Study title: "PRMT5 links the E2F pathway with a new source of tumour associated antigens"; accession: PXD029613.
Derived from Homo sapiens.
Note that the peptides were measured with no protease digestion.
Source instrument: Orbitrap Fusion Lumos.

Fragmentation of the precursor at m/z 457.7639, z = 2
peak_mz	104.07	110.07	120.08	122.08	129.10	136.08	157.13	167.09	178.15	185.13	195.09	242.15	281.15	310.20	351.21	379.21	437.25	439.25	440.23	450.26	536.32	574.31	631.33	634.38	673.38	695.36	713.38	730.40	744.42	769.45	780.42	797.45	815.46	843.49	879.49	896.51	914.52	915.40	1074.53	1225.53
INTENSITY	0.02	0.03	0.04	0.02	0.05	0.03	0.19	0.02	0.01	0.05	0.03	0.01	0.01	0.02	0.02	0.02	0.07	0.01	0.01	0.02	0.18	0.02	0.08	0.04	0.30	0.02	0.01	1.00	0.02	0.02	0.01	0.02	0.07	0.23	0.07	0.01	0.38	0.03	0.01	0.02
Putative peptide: ALGHVRYV 99%
Precursor mass error: -0.2 ppm
Intensity explained: 83%
Cleavages seen: 7 of 7
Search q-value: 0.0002
Protein match: 1-acyl-sn-glycerol-3-phosphate acyltransferase epsilon (AGPAT5, Q9NUQ2)
Location: 111-118
Protein's organism: Homo sapiens
Neutral mass: 913.513 Da
What each peak is: 730.40 (y6); 914.52 (parent); 673.38 (y5); 843.49 (y7); 157.13 (a2); 536.32 (y4); 437.25 (y3); 185.13 (b2); 634.38 (b6); 195.09 (int GH); 110.07 (Imm-H); 136.08 (Imm-Y); 797.45 (b7); 379.21 (b4); 351.21 (a4); 769.45 (a7); 167.09 (int GH-28); 450.26 (int GHVR); 713.38 (y6-17); 780.42 (b7-17); 242.15 (b3); 281.15 (y2)